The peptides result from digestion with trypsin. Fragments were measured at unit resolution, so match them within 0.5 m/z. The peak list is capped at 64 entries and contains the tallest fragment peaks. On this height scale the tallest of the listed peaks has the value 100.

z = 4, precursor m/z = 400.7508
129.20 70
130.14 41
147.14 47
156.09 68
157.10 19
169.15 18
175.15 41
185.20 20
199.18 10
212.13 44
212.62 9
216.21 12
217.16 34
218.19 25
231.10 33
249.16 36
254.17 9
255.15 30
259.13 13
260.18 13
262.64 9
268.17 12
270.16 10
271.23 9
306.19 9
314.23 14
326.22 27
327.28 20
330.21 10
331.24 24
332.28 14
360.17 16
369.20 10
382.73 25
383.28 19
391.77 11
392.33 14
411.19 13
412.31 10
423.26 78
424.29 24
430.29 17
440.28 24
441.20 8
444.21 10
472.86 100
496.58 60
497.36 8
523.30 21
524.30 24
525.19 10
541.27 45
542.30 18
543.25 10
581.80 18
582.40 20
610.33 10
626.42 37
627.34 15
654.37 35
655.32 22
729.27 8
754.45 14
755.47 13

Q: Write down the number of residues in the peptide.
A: Residue count: 16.

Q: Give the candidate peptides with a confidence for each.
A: KAGAITLPFVTVALAK - 98%

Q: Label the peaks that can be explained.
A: b3²⁺ or y1-H2O at 129.20; y1 at 147.14; y3-NH3 at 314.23; y3 at 331.24; b5-H2O at 423.26; b5-H2O+i at 424.29; b6-H2O at 524.30; b6-H2O+i at 525.19